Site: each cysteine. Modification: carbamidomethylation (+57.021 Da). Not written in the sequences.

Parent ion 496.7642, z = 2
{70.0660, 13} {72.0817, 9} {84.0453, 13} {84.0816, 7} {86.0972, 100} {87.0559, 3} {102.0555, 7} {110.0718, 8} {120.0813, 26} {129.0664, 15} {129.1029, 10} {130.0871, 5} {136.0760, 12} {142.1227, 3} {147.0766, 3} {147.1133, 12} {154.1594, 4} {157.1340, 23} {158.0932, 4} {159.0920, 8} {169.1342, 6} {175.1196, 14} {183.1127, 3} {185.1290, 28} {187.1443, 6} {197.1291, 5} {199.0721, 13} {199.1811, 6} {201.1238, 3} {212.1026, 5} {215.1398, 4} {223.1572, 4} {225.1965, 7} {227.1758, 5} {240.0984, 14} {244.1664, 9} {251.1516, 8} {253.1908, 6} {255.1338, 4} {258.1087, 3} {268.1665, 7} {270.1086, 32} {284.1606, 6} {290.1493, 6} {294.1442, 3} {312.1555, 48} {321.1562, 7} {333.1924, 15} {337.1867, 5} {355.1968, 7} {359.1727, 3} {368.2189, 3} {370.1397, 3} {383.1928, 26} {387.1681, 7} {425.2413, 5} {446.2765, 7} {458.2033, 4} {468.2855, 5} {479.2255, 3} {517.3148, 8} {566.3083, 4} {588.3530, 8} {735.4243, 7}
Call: EQFAALWK, probability 99%
PTMs: none
Elemental formula: C48H69N11O12
Error: +1.1 ppm
Intensity explained: 41%
Bond coverage: 6 of 7
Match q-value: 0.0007
Ion assignments: y1 = 147.11; y2 = 333.19; y3 = 446.28; y4 = 517.31; y5 = 588.35; y6 = 735.42; y6 2+ = 368.22; b2 = 258.11; y1-H2O = 129.10; y1-NH3 = 130.09; b2-H2O = 240.10; b3-H2O = 387.17; b4-H2O = 458.20; a1 = 102.06; internal-FAA = 290.15; Imm-E-H2O = 84.05; Imm-K-NH3 = 84.08; Imm-L/I = 86.10; Imm-F = 120.08; Imm-W = 159.09

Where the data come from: Species of origin: Drosophila melanogaster. Sample conditions: material: flight muscle. Enzyme used for proteolysis: trypsin. Precursors were fragmented using HCD; instrument: Q Exactive HF.